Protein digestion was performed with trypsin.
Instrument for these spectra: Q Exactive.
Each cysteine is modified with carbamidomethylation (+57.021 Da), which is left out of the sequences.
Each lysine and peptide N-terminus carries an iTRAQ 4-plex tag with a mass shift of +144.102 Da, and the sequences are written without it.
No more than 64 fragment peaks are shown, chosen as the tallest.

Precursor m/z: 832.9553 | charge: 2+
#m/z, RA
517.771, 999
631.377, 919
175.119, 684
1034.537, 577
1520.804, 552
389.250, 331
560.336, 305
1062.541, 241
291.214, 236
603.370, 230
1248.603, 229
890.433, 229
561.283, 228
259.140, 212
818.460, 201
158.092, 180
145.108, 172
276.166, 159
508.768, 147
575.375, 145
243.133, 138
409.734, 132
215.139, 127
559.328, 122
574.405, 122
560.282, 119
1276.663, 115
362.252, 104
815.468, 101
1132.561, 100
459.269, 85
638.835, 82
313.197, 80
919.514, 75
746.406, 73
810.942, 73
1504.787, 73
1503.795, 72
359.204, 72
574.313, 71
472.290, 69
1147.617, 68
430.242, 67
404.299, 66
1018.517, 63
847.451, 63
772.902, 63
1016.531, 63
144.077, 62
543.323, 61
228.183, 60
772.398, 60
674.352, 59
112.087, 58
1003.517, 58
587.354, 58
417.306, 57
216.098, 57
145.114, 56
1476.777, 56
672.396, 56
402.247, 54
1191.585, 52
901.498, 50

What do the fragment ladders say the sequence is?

Precursor m/z = 832.9553, charge = 2+, neutral mass = 1663.896 Da.

y ladder from the C-terminus, baseline water + proton = 19.018:
y1 175.119: +156.101 = R
y2 276.166: +101.047 = T
y3 389.250: +113.084 = L/I
y5 631.377: +242.127 = a gap that may be E + L/I (this step gives no order)
y6 746.406: +115.029 = D
y7 847.451: +101.045 = T
y9 1062.541: +215.090 = a gap that may be N + T, or Q + S (this step gives no order)
y10 1191.585: +129.044 = E
y11 1248.603: +57.018 = G
Last y ion to whole peptide (MH+): 416.30 = K(+144.10) with the terminal +144.10

b ions, from the N-terminus, starting at a proton (1.007):
b1 417.306: +416.299 = K(+144.10) with the terminal +144.10
b(n) 603.370: +186.064 = a gap that may be W, or A + D, or E + G (this step gives no order)
b(n) 818.460: +215.090 = a gap that may be N + T, or Q + S (this step gives no order)
b(n) 919.514: +101.054 = T
b(n) 1034.537: +115.023 = D
b(n) 1147.617: +113.080 = L/I
b(n) 1276.663: +129.046 = E
Remainder from the last b ion to MH+ minus water: 370.23 = a gap, left open

Reading, N- to C-terminus: KGE[215.090]TDLELTR (unresolved stretches are given as masses). I and L are not distinguished.

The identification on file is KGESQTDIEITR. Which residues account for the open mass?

- SQ: calculated 215.091, observed 215.090
The whole peptide comes to 1663.898 Da, against 1663.896 measured.

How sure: 99%
Assignments: 175.12 y1 | 276.17 y2 | 389.25 y3 | 631.38 y5 | 746.41 y6 | 847.45 y7 | 1062.54 y9 | 1191.59 y10 | 1248.60 y11 | 417.31 b1 | 603.37 b3 | 818.46 b5 | 919.51 b6 | 1034.54 b7 | 517.77 b7++ | 1147.62 b8 | 574.31 b8++ | 1276.66 b9 | 638.84 b9++ | 158.09 y1-NH3 | 259.14 y2-NH3 | 672.40 b4-H2O | 901.50 b6-H2O | 1016.53 b7-H2O | 508.77 b7-H2O++ | 575.38 a3 | 215.14 internal IT | 216.10 internal SQ | 243.13 internal IE | 112.09 immonium R-NH3 | 145.11 intact tag